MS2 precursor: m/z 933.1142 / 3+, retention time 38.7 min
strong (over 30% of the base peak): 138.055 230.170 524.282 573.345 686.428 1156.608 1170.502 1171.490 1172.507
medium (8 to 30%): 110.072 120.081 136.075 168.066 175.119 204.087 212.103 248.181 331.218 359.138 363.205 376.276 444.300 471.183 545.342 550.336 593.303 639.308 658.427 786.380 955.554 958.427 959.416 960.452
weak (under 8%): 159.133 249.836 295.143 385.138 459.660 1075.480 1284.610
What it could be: {"(tmt)-TLEIPGNSDPNM(ox)IPDGDFN(deam)SYVR": "likely", "(tmt)-TLEIPGNSDP(ox)NMIPDGDFN(deam)SYVR": "unlikely", "(tmt)-TLEIP(ox)GNSDPNMIPDGDFN(deam)SYVR": "unlikely"}
Precursor neutral mass: 2796.321 Da
Marked peaks for the first candidate: 175.12 y(1) +R, 524.28 y(4) +SYV, 639.31 y(5) +N(deam), 786.38 y(6) +F, 958.43 y(8) +GD, 1170.50 y(10) +PD, 331.22 b(1) +(tmt)-T, 444.30 b(2) +L, 573.35 b(3) +E, 686.43 b(4) +I, 1156.61 b(9), 545.34 a(3), 212.10 internal PN, 359.14 internal PNM(ox), 385.14 internal PDGD, 471.18 internal PGNSD, 120.08 immonium F, 136.08 immonium Y, 230.17 whole tag

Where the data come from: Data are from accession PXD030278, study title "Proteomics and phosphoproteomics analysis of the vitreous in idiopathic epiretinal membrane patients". In terms of species, the sample is from Homo sapiens. Sample details: material: vitreous humor. Enzyme used for proteolysis: trypsin. The measurements used Orbitrap Exploris 480 as the mass spectrometer and HCD for fragmentation.